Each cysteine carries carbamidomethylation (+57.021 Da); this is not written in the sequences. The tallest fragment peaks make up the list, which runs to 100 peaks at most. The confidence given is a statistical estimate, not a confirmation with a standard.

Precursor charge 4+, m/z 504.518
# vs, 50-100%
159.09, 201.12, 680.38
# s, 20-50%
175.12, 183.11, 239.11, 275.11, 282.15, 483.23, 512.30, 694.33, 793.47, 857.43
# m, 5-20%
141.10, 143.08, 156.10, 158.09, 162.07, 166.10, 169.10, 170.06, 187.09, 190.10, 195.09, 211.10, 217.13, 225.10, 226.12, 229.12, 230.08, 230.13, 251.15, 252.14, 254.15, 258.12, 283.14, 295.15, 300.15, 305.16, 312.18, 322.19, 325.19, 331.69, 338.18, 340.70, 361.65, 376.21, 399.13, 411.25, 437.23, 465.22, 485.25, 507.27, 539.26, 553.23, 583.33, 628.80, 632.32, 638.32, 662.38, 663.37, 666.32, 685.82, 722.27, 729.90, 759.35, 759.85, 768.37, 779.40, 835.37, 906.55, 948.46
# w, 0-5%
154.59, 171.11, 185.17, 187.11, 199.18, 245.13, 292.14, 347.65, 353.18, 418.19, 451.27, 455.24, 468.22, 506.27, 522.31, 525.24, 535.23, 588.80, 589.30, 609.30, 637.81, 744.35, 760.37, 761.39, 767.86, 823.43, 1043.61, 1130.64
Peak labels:
- 175.12: y1
- 312.18: y2
- 411.25: y3
- 512.30: y4
- 583.33: y5
- 680.38: y6
- 340.70: y6++
- 793.47: y7
- 906.55: y8
- 1043.61: y9
- 522.31: y9++
- 1130.64: y10
- 729.90: y14++
- 229.12: b2
- 300.15: b3
- 158.09: y1-NH3
- 295.15: y2-NH3
- 331.69: y6-H2O++
- 282.15: b3-H2O
- 353.18: b4-H2O
- 539.26: b5-H2O
- 201.12: a2
- 141.10: internal-PA-CO
- 143.08: internal-AA
- 169.10: internal-PA
- 171.11: internal-VA
- 187.11: internal-VS
- 225.10: internal-SH
- 230.08: internal-GGD
- 230.13: internal-AW-CO
- 251.15: internal-HL
- 258.12: internal-AW
- 338.18: internal-SHL
- 451.27: internal-SHLL
- 159.09: imm. W
Suggested sequence: EVAAWGGDVSHLLPATVHR - high
Modified residues: none
Intensity explained: 51%
Backbone bonds with an ion: 13 of 18
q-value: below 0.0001
Protein match: Phosphopantetheine adenylyltransferase (coaD, A0ABY6II55)
Location: 132-150
Species: Streptomyces peucetius
Measured neutral mass: 2014.043 Da

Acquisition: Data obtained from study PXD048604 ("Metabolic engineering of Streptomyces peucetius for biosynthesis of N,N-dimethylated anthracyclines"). Organism: Streptomyces peucetius subsp. caesius. Protein digestion was performed with trypsin. MS/MS on Q Exactive HF, fragmentation by HCD.